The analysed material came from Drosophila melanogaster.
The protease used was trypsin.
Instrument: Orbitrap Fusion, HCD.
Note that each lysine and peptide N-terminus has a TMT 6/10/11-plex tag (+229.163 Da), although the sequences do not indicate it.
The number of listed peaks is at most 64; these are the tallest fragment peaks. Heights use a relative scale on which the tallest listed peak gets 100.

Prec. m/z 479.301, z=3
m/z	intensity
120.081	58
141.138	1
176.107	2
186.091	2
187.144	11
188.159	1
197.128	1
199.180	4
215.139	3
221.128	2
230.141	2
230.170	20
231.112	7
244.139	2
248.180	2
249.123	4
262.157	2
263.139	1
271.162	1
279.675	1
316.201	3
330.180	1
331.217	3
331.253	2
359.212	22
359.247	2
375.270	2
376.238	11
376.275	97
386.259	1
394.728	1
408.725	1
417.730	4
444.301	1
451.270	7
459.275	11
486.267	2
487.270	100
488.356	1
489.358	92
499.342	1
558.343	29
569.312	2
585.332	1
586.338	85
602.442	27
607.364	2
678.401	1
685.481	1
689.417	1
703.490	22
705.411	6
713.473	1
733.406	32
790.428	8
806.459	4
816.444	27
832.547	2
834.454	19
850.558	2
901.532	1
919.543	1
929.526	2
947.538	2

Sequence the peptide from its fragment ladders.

Taking the precursor at m/z 479.301 with its charge of 3+, we get a neutral mass of 1434.881 Da.

y-ion ladder, read starting at the C-terminus, from H2O plus a proton (19.018):
y1 376.275: +357.257 = K(+229.16)
y2 489.358: +113.083 = L/I
y3 602.442: +113.084 = L/I
y4 703.490: +101.048 = T
y5 850.558: +147.068 = F
The gap from the last y ion to the whole peptide (MH+) is 585.33, which corresponds to a stretch of undetermined residues

Reading the b ions from the N-terminus, with a proton (1.007) as the start:
b1 359.212: +358.205 = E with the terminal +229.16
b2 487.270: +128.058 = Q
b3 586.338: +99.068 = V
b4 733.406: +147.068 = F
b5 834.454: +101.048 = T
b6 947.538: +113.084 = L/I
From the end of the b ladder to the whole peptide (MH+, less water): 470.34 = a gap that fits K(+229.16) + L/I (order open)

Record: peptide EQVFTLIK, matched; mass 1434.885 Da, calculated. The ladders do not distinguish L from I.

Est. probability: 99%
Marked peaks:
mz,ion
120.081,F immonium
187.144,int TL-CO
197.128,int TL-H2O
215.139,int TL
221.128,int FT-CO
230.170,cleaved tag
231.112,int FT-H2O
249.123,int FT
331.217,a1
359.212,b1
359.247,y1-NH3
376.275,y1
459.275,a2
487.270,b2
489.358,y2
558.343,a3
569.312,b3-NH3
586.338,b3
602.442,y3
685.481,y4-H2O
703.490,y4
705.411,a4
733.406,b4
806.459,a5
816.444,b5-H2O
832.547,y5-H2O
834.454,b5
850.558,y5
919.543,a6
929.526,b6-H2O
947.538,b6